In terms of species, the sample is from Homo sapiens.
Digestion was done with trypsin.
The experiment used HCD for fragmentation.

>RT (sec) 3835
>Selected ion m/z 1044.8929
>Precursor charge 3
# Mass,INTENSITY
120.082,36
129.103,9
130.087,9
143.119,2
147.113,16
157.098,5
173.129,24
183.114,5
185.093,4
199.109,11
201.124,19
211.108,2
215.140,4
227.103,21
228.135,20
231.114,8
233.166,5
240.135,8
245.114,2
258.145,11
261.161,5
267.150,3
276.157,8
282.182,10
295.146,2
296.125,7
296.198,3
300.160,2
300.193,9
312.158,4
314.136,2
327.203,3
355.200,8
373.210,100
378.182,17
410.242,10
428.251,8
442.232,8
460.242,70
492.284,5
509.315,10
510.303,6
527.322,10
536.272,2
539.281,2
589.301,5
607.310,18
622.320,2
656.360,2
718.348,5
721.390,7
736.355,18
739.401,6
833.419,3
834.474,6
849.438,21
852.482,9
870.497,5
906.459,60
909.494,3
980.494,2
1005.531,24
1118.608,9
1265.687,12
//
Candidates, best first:
1) SIVQVETLGEFGVFFTLFLVGLEFSPEK (99%)
Elemental formula: C151H226N30O42
Bond coverage: 17 of 27
Species: Homo sapiens
Neutral mass: 3131.657 Da
Stretches of unproven order: S1-I2, T7-L8, G9-L17
Peaks accounted for: {"147.113": "y1", "276.157": "y2", "373.210": "y3", "460.242": "y4", "607.310": "y5", "736.355": "y6", "849.438": "y7", "906.459": "y8", "1005.531": "y9", "1118.608": "y10", "1265.687": "y11", "201.124": "b2", "300.193": "b3", "428.251": "b4", "527.322": "b5", "656.360": "b6", "870.497": "b8", "129.103": "y1-H2O", "130.087": "y1-NH3", "258.145": "y2-H2O", "355.200": "y3-H2O", "442.232": "y4-H2O", "589.301": "y5-H2O", "718.348": "y6-H2O", "183.114": "b2-H2O", "282.182": "b3-H2O", "410.242": "b4-H2O", "509.315": "b5-H2O", "739.401": "b7-H2O", "852.482": "b8-H2O", "173.129": "a2", "157.098": "int(GV)", "185.093": "int(SP)", "199.109": "int(PE-CO)", "215.140": "int(TL)", "227.103": "int(PE)", "228.135": "int(VQ)", "233.166": "int(LF-CO)", "261.161": "int(LF)", "267.150": "int(FF-CO)", "295.146": "int(FF)", "296.125": "int(SPE-H2O)", "314.136": "int(SPE)", "327.203": "int(VQV)", "120.082": "immonium F"}